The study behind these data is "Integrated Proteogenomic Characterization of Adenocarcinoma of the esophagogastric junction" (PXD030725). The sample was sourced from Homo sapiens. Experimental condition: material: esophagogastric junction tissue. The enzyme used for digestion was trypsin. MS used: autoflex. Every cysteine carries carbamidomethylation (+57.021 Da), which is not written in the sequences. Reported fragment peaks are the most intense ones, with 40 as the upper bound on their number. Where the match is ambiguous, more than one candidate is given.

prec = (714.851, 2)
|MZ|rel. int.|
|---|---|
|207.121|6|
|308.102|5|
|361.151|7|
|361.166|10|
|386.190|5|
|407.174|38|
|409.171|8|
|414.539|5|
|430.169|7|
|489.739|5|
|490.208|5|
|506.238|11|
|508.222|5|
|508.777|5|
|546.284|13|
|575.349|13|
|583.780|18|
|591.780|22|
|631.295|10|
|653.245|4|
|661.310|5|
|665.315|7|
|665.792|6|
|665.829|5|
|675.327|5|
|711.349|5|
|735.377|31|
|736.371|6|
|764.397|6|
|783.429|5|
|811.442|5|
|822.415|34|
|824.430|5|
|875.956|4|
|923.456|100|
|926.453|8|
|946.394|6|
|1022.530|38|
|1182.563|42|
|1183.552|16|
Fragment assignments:
y5	575.349
y6	735.377
y7	822.415
y8	923.456
y9	1022.530
y10	1182.563
y10++	591.780
y11++	665.315
b3	407.174
b4	506.238
internal-FC	308.102
internal-CVT	361.151
internal-FCVT	508.222
Sequences that fit:
1. VFCVTSCSLSLR - 99%
Chemical formula: C60H101N17O19S2
Bonds covered: 7 of 11
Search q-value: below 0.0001
Protein: Probable ATP-dependent RNA helicase DDX60 (DDX60, Q8IY21)
Taxon: Homo sapiens